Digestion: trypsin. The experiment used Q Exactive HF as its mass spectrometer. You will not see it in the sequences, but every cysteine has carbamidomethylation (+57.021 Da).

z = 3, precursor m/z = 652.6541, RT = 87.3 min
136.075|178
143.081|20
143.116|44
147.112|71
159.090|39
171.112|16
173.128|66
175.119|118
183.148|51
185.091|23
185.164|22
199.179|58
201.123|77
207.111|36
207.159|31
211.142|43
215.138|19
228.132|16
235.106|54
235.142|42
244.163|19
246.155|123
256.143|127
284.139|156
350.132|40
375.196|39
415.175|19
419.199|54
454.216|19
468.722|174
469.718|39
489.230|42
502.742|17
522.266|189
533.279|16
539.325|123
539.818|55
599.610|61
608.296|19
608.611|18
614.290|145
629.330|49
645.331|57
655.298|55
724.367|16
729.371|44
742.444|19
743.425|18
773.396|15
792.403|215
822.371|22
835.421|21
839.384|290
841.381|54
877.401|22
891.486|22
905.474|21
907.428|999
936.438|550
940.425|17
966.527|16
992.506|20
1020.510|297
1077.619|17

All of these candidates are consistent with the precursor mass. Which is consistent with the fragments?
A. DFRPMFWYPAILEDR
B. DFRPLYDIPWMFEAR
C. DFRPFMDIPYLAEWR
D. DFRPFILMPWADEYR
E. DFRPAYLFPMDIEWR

The answer is B. Looking at matched b and y ions, we get 2 for A, 12 for B, 2 for C, 5 for D and 2 for E.

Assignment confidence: 99%
Fragment assignments: 136.075 Y immonium, 159.090 W immonium, 175.119 y1, 183.148 int PL-CO, 211.142 int PL, 235.106 a2, 246.155 y2, 256.143 int PW-CO, 284.139 int PW, 375.196 y3, 419.199 b3, 454.216 b7^2, 468.722 y7^2, 489.230 int PLYD, 522.266 y4, 655.298 y10-H2O^2, 792.403 b6, 839.384 y6, 907.428 b7, 936.438 y7, 1020.510 b8